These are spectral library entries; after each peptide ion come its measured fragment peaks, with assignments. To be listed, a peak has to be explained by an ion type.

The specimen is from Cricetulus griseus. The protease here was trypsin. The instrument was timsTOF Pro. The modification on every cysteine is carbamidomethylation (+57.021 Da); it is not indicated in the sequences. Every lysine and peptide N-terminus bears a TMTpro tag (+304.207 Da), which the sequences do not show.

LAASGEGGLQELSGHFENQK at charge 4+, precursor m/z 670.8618
{110.072, 100%} = immonium H
{120.080, 46%} = immonium F
{418.298, 22%} = b1+
{451.317, 22%} = y1+
{489.334, 33%} = b2+
{553.791, 14%} = y6++
{560.373, 42%} = b3+
{579.377, 7%} = y2+
{582.308, 12%} = y7++
{625.830, 7%} = y8++
{629.404, 12%} = b4-H2O+
{647.409, 35%} = b4+
{693.413, 18%} = y3+
{704.428, 34%} = b5+
{804.442, 9%} = y4-H2O+
{822.469, 23%} = y4+
{833.469, 6%} = b6+
{890.493, 18%} = b7+
{947.513, 65%} = b8+
{969.533, 24%} = y5+
{1492.756, 9%} = y10+
How sure: 99%